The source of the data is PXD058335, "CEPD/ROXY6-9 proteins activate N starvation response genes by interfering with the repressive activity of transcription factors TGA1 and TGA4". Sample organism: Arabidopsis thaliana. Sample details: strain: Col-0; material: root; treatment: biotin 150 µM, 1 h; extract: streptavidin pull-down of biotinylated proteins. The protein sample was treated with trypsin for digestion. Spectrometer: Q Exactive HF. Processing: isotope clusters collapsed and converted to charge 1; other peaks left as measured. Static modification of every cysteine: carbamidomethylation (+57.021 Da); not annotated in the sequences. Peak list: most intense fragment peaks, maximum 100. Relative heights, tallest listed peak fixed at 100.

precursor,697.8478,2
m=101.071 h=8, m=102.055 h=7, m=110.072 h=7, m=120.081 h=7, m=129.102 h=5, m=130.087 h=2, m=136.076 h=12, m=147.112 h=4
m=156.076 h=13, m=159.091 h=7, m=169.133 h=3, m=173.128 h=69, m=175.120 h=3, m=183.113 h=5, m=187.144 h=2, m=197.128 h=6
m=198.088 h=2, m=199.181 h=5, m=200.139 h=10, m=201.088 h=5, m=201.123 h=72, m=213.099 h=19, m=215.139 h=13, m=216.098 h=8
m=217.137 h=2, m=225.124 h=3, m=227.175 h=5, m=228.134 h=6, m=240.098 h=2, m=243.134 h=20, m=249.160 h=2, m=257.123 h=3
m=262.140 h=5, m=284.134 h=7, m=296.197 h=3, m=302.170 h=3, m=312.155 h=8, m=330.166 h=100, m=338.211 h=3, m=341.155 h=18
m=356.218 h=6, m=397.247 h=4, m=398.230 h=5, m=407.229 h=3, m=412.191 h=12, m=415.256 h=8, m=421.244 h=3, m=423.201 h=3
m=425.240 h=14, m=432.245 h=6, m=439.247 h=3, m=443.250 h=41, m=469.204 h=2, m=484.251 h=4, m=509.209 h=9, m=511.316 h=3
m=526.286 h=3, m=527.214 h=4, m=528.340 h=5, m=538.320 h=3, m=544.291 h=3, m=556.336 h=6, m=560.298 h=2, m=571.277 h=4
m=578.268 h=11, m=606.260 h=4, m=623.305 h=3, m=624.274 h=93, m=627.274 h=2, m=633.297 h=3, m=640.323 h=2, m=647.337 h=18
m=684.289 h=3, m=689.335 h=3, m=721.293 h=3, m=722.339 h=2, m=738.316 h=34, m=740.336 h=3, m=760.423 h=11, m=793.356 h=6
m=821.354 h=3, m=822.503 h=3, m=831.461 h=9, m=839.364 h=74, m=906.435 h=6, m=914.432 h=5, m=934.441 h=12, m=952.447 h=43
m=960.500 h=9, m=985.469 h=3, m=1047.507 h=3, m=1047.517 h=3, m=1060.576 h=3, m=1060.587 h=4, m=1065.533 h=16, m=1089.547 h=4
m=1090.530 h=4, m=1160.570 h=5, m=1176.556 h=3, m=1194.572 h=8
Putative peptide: SLELLTNPS(fo)AGAGH
Certainty: very likely, 90%
Lower-ranked matches: n/a
Modifications: formylation on S9
Formula: C59H95N17O22
Error: -1.9 ppm
Cleavages seen: 11 of 13
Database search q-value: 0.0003
Precursor neutral mass: 1393.681 Da
Identified fragments: 102.055 (immonium E), 110.072 (immonium H), 156.076 (y1), 173.128 (a2), 183.113 (b2-H2O), 187.144 (internal-LT-CO), 197.128 (internal-LT-H2O), 198.088 (internal-TN-H2O), 199.181 (internal-LL-CO), 201.123 (b2), 213.099 (y2), 215.139 (internal-LT), 216.098 (internal-TN), 225.124 (internal-LE-H2O), 227.175 (internal-LL), 243.134 (internal-LE), 257.123 (internal-AGAG), 284.134 (y3), 302.170 (a3), 312.155 (b3-H2O), 330.166 (b3), 341.155 (y4), 356.218 (internal-LEL), 412.191 (y5), 415.256 (a4), 425.240 (b4-H2O), 443.250 (b4), 469.204 (internal-PS(fo)AGAG), 509.209 (y6-H2O), 528.340 (a5), 538.320 (b5-H2O), 556.336 (b5), 606.260 (y7-H2O), 624.274 (y7), 689.335 (precursor-NH3++), 721.293 (y8-NH3), 738.316 (y8), 821.354 (y9-H2O), 839.364 (y9), 934.441 (y10-H2O), 952.447 (y10), 1047.517 (y11-H2O), 1065.533 (y11), 1176.556 (y12-H2O), 1194.572 (y12)